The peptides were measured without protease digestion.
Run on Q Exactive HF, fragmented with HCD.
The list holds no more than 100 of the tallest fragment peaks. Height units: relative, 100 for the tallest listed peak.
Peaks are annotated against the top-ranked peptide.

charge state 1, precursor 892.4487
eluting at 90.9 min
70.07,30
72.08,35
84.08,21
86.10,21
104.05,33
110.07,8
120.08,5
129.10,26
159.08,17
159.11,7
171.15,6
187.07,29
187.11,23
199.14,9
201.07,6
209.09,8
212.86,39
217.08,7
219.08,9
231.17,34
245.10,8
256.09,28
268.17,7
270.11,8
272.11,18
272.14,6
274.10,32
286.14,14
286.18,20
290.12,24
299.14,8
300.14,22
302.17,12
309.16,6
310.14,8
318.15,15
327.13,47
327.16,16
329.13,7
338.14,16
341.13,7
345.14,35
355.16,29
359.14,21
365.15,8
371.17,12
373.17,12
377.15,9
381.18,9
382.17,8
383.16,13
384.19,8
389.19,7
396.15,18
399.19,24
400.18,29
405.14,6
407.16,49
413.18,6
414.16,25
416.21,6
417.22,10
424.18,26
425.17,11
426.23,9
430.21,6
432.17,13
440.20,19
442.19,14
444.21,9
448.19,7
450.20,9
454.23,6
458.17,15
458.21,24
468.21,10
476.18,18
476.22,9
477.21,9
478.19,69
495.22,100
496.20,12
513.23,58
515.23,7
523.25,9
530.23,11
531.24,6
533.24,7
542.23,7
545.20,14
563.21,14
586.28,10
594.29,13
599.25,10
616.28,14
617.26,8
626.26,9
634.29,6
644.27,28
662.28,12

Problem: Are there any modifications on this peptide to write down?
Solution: Modifications to report: none.

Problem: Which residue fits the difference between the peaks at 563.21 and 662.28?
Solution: Taking the difference yields 99.07, in agreement with valine (V), residue mass 99.07.

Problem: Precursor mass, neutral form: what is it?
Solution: Taking the proton mass 1.00728 off the m/z and then multiplying by 1 gives 891.441 Da.

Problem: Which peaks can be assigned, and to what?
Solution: y2 +VL = 231.17 | b2 +GE = 187.07 | b3 +S = 274.10 | b4 +A = 345.14 | b5 +M = 476.18 | b6 +S = 563.21 | b7 +V = 662.28 | b4-H2O = 327.13 | b5-H2O = 458.17 | b6-H2O = 545.20 | b7-H2O = 644.27 | a2 = 159.08 | a5 = 448.19 | a7 = 634.29 | int(SVV-H2O) = 268.17 | int(SAM-H2O) = 272.11 | int(SVV) = 286.18 | int(SAM) = 290.12 | int(MSV-H2O) = 300.14 | int(MSV) = 318.15 | int(SAMS) = 377.15 | int(AMSV) = 389.19 | int(MSVV) = 417.22 | imm. V = 72.08 | imm. L/I = 86.10 | imm. M = 104.05

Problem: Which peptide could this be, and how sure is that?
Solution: GESAMSVVL
Assignment confidence: 99%
Alternatives: none